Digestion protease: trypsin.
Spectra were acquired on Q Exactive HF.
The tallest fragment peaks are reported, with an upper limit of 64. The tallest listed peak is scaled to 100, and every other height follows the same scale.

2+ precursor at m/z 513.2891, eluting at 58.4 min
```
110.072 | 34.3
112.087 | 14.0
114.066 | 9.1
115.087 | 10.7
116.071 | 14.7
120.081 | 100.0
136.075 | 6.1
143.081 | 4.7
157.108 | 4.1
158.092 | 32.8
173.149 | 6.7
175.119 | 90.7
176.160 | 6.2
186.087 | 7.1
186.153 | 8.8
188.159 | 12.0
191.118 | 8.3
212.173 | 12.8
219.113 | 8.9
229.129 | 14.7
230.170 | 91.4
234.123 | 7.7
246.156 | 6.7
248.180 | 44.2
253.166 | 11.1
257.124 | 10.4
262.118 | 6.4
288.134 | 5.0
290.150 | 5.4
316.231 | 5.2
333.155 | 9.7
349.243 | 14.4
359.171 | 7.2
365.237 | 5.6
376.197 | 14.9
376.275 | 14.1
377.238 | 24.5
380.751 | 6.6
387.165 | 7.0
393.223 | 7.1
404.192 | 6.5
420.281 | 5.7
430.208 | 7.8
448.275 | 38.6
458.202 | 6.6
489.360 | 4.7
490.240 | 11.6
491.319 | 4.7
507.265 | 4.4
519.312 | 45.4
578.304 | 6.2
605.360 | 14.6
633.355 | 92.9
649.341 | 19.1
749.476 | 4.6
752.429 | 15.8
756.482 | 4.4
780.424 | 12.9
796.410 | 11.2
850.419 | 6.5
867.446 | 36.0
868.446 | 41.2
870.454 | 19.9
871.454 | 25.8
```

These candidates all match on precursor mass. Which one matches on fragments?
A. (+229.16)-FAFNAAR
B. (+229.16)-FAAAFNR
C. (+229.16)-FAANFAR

C
Series b and y, matched ions: 7 for A, 7 for B and 11 for C.

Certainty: confident
Matched peaks: immonium F at 120.081, b(4) at 633.355, cleaved tag at 230.170, y(1) at 175.119, b(3) at 519.312, b(2) at 448.275, y(1)-NH3 at 158.092, b(1) at 377.238, y(6) at 649.341, a(5) at 752.429, y(3)-NH3 at 376.197, y(2)-NH3 at 229.129, a(4) at 605.360, a(1) at 349.243, immonium R-NH3 at 112.087, b(5) at 780.424, y(4)-NH3 at 490.240, internal AA-CO at 115.087, internal AAN at 257.124, internal ANF at 333.155, internal FA at 219.113, internal FA-CO at 191.118, internal NF-CO at 234.123, internal AN at 186.087, y(3) at 393.223, y(2) at 246.156, internal AANF at 404.192, internal NF at 262.118, y(5) at 578.304, a(2) at 420.281, internal AA at 143.081, a(3) at 491.319, y(4) at 507.265, y(1)-H2O at 157.108